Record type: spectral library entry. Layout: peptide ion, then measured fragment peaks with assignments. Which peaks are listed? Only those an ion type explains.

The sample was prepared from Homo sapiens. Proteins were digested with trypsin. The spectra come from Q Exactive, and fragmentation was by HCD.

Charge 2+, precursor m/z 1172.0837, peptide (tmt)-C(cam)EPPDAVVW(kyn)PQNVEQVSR
175.119=2120[y1] 226.119=1793[int PQ] 230.170=7607[intact tag] 245.125=1062[y2-NH3] 258.108=1463[int EQ]
262.152=983[y2] 310.140=1807[int PPD] 340.162=1564[int PQN] 361.220=1441[y3] 362.206=7348[a1]
381.178=2529[int PPDA] 383.195=1372[int PDAV] 390.201=8794[b1] 439.229=2125[int PQNV] 480.245=3363[int PPDAV]
489.279=1593[y4] 491.250=9072[a2] 519.244=10000[b2] 579.313=2321[int PPDAVV] 616.297=1820[b3]
828.378=5292[b5] 899.414=3779[b6] 998.484=2782[b7] 1056.545=6974[y9] 1097.559=1503[b8]
1229.593=7758[y10-NH3] 1246.618=2667[y10] 1345.692=2313[y11] 1515.797=4750[y13] 1824.933=3496[y16]
Conf.: 90%

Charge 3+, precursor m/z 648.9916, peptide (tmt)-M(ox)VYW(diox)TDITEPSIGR
136.076=1721[imm. Y] 158.093=526[y1-NH3] 175.119=2117[y1] 185.092=858[int PS] 201.124=739[int SI]
215.114=456[y2-NH3] 217.082=580[int TD] 227.103=446[int EP] 230.171=1096[intact tag] 232.141=788[y2]
265.159=756[y5++] 345.225=563[y3] 377.207=1552[b1] 412.277=864[b2-CH4SO] 432.257=1198[y4]
448.280=567[a2] 476.275=2817[b2] 511.299=533[y5-H2O] 512.283=926[y5-NH3] 529.310=10000[y5]
575.341=1224[b3-CH4SO] 639.339=2598[b3] 658.353=1548[y6] 759.401=4858[y7] 793.410=1005[b4-CH4SO]
857.409=1087[b4] 872.485=972[y8] 987.513=463[y9] 1009.484=3877[b6-CH4SO] 1073.483=2307[b6]
Conf.: 90%

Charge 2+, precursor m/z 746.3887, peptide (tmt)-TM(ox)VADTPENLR
158.092=343[y1-NH3] 175.119=1597[y1] 230.170=2023[intact tag] 303.223=1014[a1] 331.218=944[b1]
341.145=579[int PEN] 385.219=434[y3-NH3] 402.246=1083[y3] 414.256=553[b2-CH4SO] 454.230=321[int PENL]
478.254=278[b2] 513.324=609[b3-CH4SO] 584.362=467[b4-CH4SO] 611.314=429[y5-NH3] 628.342=1055[y5]
699.389=3115[b5-CH4SO] 712.364=494[y6-NH3] 714.390=10000[precursor-CH4SO++] 729.390=4436[y6] 763.387=673[b5]
800.437=1099[b6-CH4SO] 844.418=408[y7] 864.436=482[b6] 915.455=749[y8] 1014.523=520[y9]
1026.533=513[b8-CH4SO] 1097.560=960[y10-CH4SO] 1140.575=389[b9-CH4SO]
Conf.: 99%

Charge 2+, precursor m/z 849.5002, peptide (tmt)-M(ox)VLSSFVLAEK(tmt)
120.081=1303[imm. F] 230.170=7838[intact tag] 358.266=2384[y1-H2O] 376.276=3610[y1] 377.206=1517[b1]
412.277=2574[b2-CH4SO] 505.319=1886[y2] 525.360=2334[b3-CH4SO] 576.357=3410[y3] 612.394=907[b4-CH4SO]
689.439=2759[y4] 699.426=1872[b5-CH4SO] 788.507=959[y5] 817.502=10000[precursor-CH4SO++] 846.495=2912[b6-CH4SO]
945.563=1871[b7-CH4SO] 1022.611=939[y7] 1058.649=1430[b8-CH4SO] 1109.645=2059[y8] 1129.681=858[b9-CH4SO]
1222.728=1342[y9] 1321.793=957[y10]
Conf.: 99%

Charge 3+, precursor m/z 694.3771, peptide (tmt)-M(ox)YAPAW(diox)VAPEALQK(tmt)
136.076=634[imm. Y] 141.102=733[int AP-CO] 169.097=1187[int AP] 199.108=3059[int PE-CO] 227.103=5625[int PE]
230.171=4460[intact tag] 298.140=5835[int APE] 376.277=6875[y1] 377.207=1117[b1] 387.167=4448[int PAW(diox)]
411.225=606[int PEAL] 457.780=1270[y6++] 476.272=1204[b2-CH4SO] 486.236=394[int PAW(diox)V] 486.325=743[y2-H2O]
487.309=1747[y2-NH3] 504.336=7363[y2] 512.275=402[a2] 540.270=2344[b2] 547.309=4006[b3-CH4SO]
583.312=958[a3] 611.308=10000[b3] 617.420=4204[y3] 688.457=4448[y4] 715.400=730[b5-CH4SO]
779.398=1947[b5] 799.487=342[y5-H2O] 817.500=1838[y5] 897.535=369[y6-NH3] 914.553=6621[y6]
933.468=3213[b6-CH4SO] 969.472=666[a6] 985.588=830[y7] 997.467=5181[b6] 1032.538=1011[b7-CH4SO]
1096.536=783[b7] 1097.537=817[b7 iso1] 1103.573=1107[b8-CH4SO] 1104.576=1215[b8-CH4SO iso1] 1167.572=759[b8]
Conf.: 90%